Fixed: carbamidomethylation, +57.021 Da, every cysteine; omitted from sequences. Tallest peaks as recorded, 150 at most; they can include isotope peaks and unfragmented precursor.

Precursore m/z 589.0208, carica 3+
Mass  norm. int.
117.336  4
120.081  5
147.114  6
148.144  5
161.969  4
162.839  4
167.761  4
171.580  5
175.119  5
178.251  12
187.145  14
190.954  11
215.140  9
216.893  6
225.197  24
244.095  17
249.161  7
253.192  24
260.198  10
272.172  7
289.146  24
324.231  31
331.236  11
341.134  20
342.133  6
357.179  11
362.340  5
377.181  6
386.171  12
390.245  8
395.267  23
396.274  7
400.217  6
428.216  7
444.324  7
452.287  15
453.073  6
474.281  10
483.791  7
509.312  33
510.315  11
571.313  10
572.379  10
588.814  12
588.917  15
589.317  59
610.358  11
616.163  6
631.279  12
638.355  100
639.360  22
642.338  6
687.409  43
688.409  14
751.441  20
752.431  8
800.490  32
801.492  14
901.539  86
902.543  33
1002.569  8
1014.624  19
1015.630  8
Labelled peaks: 147.114 -> y1; 187.145 -> int IT-CO; 215.140 -> int IT; 225.197 -> a2; 244.095 -> int DQ; 253.192 -> b2; 260.198 -> y2; 324.231 -> b3; 331.236 -> y3; 357.179 -> int LDQ; 395.267 -> b4; 396.274 -> b4 isotope; 428.216 -> int DQLA; 444.324 -> y4; 452.287 -> b5; 509.312 -> b6; 510.315 -> b6 isotope; 572.379 -> y5; 610.358 -> a7; 638.355 -> b7; 639.360 -> b7 isotope; 687.409 -> y6; 688.409 -> y6 isotope; 751.441 -> b8; 800.490 -> y7; 801.492 -> y7 isotope; 901.539 -> y8; 902.543 -> y8 isotope; 1014.624 -> y9; 1015.630 -> y9 isotope
Sequence: [Delta:H(2)C(2)]-ILAAGGEIITLDQLALK
Certainty: probable
Modified residues: an acetaldehyde adduct on the N-terminus
Calculated mass: 1764.0397 Da
Precursor mass error: +0.5 ppm
Intensity explained: 67%
Cleavages seen: 15 of 16
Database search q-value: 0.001
Taxon: Caenorhabditis elegans
Neutral mass: 1764.041 Da

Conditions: Sample: Caenorhabditis elegans. The sample: material: whole body; genotype: wild type; treatment: Pseudomonas lurida MYb11; time: 12 h post L4 (young adult); medium: peptone-free medium plates. Digested with trypsin. Spectra from Orbitrap Fusion Lumos, fragmentation method HCD.